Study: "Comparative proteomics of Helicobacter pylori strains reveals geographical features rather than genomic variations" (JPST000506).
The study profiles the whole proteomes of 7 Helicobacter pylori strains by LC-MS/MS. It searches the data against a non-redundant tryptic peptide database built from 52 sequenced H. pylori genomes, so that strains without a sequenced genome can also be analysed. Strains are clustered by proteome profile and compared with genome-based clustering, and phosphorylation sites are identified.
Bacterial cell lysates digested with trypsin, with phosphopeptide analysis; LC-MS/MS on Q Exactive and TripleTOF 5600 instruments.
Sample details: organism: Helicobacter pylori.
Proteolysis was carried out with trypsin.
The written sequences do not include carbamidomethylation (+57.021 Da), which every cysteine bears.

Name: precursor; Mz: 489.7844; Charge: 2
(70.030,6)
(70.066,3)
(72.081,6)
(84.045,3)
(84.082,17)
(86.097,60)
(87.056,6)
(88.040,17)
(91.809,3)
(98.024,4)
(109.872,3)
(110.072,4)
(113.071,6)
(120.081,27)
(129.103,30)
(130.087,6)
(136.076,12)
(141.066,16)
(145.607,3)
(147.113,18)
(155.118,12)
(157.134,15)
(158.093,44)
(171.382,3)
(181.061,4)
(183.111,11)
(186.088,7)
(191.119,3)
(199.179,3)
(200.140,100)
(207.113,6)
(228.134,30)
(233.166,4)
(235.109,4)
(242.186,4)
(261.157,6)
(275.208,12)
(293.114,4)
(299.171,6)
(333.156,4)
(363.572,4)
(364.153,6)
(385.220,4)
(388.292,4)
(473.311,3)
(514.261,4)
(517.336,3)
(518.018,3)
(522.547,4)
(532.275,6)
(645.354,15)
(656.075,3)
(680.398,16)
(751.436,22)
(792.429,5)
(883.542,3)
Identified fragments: [(147.113, "y1 +K"), (275.208, "y2 +K"), (388.292, "y3 +I"), (517.336, "y4 +E"), (680.398, "y5 +Y"), (751.436, "y6 +A"), (228.134, "b2 +NL"), (299.171, "b3 +A"), (129.103, "y1-H2O"), (130.087, "y1-NH3"), (87.056, "a1"), (200.140, "a2"), (207.113, "int AY-CO"), (235.109, "int AY"), (242.186, "int IK"), (293.114, "int YE"), (364.153, "int AYE"), (84.045, "imm E-H2O"), (84.082, "imm K-NH3"), (86.097, "imm L/I"), (136.076, "imm Y")]
Rank 1: NLAYEIKK
Assignment confidence: 99%
Lower-ranked matches: nothing close
Modifications: none
Mass error: -0.3 ppm
Share of listed intensity explained: 58%
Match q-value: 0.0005
Measured neutral mass: 977.554 Da
Likely co-fragmented peptide: NAFLEQQK (2+), giving b2 186.088, b3 333.156, y4 532.275, y5 645.354, y6 792.429